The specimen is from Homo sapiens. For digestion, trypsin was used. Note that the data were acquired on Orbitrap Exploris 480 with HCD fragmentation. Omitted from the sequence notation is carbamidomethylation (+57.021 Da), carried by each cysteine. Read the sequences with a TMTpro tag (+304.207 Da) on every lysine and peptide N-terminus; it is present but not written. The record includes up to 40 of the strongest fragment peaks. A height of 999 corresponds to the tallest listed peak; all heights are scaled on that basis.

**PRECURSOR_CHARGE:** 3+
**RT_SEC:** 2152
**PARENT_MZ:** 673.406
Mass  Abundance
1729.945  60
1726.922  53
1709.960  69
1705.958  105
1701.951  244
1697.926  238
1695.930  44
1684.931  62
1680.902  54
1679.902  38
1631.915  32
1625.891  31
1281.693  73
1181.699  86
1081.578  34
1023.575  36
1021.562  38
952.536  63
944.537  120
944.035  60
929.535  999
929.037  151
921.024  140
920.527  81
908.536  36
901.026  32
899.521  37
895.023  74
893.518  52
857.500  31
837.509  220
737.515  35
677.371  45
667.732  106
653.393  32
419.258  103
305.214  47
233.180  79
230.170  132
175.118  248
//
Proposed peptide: KSLEDKTER (secure)
Cleavages seen: 5 of 8 | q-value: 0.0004 | Source protein: Prothrombin (F2, P00734) | Residues the ladder does not order: S2-L3, K6-E8
Annotated peaks:
ion	m/z
y1	175.118
whole tag	305.214
y4++	419.258
precursor-NH3+++	667.732
b1	737.515
y4	837.509
y5	952.536
y6	1081.578
b5	1181.699
y8	1281.693